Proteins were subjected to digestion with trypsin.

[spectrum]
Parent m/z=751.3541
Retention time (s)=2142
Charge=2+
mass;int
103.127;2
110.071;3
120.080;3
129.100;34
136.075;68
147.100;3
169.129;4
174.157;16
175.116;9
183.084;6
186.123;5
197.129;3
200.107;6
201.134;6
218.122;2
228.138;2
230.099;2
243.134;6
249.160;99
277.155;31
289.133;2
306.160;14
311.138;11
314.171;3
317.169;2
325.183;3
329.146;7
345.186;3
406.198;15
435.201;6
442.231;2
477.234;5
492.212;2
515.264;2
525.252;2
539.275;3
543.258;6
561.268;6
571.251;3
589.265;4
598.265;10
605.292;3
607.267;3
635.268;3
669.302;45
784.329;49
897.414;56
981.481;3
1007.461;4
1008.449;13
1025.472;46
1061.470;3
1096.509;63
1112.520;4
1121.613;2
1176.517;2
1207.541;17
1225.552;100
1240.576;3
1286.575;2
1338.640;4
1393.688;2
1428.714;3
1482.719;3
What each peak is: 175.12 is y1, 306.16 is y2, 435.20 is y3, 598.27 is y4, 669.30 is y5, 784.33 is y6, 897.41 is y7, 1025.47 is y8, 1096.51 is y9, 1225.55 is y10, 1338.64 is y11, 277.16 is b2, 406.20 is b3, 477.23 is b4, 605.29 is b5, 289.13 is y2-NH3, 1007.46 is y8-H2O, 1008.45 is y8-NH3, 1207.54 is y10-H2O, 249.16 is a2, 243.13 is internal IE, 314.17 is internal IEA, 329.15 is internal EAQ, 442.23 is internal IEAQ, 136.08 is Y immonium
Match: YIEAQLDAYEMR (confidence 99%)
PTMs: none
Theoretical neutral mass: 1500.6919 Da
Error: +1.2 ppm
Explained intensity: 80%